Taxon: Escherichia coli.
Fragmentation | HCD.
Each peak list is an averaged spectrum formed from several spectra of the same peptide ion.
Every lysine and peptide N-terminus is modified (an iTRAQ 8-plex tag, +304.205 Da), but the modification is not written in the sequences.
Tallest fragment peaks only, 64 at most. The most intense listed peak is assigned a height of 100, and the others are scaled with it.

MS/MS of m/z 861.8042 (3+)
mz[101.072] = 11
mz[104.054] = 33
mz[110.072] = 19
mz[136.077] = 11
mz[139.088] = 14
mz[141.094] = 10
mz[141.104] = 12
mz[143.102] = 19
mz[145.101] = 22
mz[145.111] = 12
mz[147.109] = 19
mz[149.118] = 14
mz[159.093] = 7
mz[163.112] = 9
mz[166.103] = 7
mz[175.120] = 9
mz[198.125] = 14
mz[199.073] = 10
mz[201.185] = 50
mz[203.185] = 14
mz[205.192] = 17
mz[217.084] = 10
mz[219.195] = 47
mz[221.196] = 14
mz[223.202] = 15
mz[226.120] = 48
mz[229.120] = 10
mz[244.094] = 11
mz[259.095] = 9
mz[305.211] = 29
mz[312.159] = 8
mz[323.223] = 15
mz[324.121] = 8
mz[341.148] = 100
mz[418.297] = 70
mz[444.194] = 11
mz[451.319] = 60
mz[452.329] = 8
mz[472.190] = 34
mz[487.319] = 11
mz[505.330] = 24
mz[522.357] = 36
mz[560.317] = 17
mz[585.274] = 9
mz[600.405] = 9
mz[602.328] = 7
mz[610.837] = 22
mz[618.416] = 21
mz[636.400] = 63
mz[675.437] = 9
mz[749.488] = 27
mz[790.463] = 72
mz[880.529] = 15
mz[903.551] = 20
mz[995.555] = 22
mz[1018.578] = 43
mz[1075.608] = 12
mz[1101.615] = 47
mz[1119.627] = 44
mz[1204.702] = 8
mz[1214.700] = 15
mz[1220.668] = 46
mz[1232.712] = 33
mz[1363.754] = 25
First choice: LSLGDLDTLMPQDMINAK
Assignment confidence: 0.99
PTMs: only the fixed ones | Bonds covered: 16 of 17 | From protein: DNA-directed RNA polymerase subunit beta (rpoB, P0A8V2) | Protein's organism: Escherichia coli | Order not fixed by the main ion series: P11-Q12
Peaks accounted for: 341.148 internal-PQD, 790.463 b5, 418.297 b1, 636.400 y3, 451.319 y1, 226.120 internal-PQ, 1101.615 b8-H2O, 1220.668 y8, 1119.627 b8, 1018.578 b7, 522.357 y2, 472.190 internal-MPQD, 104.054 imm. M, 1232.712 b9, 305.211 tag ion, 749.488 y4, 1363.754 b10, 505.330 b2, 610.837 y8^2, 995.555 y6, 618.416 b3, 903.551 b6, 1214.700 b9-H2O, 880.529 y5, 198.125 internal-PQ-CO, 101.072 imm. Q, 244.094 internal-QD, 487.319 b2-H2O, 217.084 internal-DT, 199.073 internal-DT-H2O, 229.120 internal-DL, 675.437 b4, 600.405 b3-H2O, 585.274 internal-PQDMI, 452.329 y1+i, 1204.702 a9, 602.328 y8-NH3^2